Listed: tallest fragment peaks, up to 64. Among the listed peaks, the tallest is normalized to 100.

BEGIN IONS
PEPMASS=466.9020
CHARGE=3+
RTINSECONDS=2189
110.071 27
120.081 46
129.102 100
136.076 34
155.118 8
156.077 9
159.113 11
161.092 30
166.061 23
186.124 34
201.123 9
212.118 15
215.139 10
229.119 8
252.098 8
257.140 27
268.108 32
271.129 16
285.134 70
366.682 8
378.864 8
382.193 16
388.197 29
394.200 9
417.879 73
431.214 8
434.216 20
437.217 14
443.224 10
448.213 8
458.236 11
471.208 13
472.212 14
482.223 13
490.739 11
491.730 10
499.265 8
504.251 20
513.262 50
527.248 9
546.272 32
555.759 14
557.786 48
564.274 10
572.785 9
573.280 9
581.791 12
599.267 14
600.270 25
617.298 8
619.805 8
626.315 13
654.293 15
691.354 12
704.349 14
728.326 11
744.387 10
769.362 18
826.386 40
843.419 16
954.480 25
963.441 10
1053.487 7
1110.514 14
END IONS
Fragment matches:
161.092,y2 +AA
557.786,y10²⁺
626.315,y11²⁺ +H
417.879,y11³⁺
285.134,b2 +FH
366.682,b5²⁺ +YRQ
448.213,b6²⁺ +Y
491.730,b7²⁺ +S
1053.487,b8 +A
527.248,b8²⁺
1110.514,b9 +G
555.759,b9²⁺
619.805,b10²⁺ +K
257.140,a2
110.071,immonium H
120.081,immonium F
136.076,immonium Y
Ranked matches:
- FHYRQYSAGKAA [0.99]
Precursor mass error: +0.1 ppm; Share of listed intensity explained: 35%; Cleavages seen: 8 of 11; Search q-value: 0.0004; Species: Homo sapiens; Measured neutral mass: 1397.684 Da; Order taken from the database: Y3-Q5

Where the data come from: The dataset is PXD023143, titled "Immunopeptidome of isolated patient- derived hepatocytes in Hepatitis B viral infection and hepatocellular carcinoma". This sample is of Homo sapiens origin. The peptides were not produced by a protease digestion step. MS/MS on Orbitrap Fusion Lumos, fragmentation by HCD.